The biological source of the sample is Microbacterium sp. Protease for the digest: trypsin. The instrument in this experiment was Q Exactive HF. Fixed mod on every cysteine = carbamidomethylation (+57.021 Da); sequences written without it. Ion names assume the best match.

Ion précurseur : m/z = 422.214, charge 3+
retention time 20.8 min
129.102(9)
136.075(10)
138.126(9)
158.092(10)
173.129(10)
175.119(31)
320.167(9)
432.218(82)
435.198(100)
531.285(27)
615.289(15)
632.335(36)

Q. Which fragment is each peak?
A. 136.075: imm(Y); 158.092: y1-NH3; 175.119: y1; 320.167: b2; 432.218: y3; 435.198: b3; 531.285: y4; 615.289: b5-H2O; 632.335: y5

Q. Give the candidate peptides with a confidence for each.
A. RYDPTTVQER (almost certain, 99%)

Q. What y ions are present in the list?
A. y1, y3, y4 and y5.

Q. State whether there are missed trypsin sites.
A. 1 in total, after R1.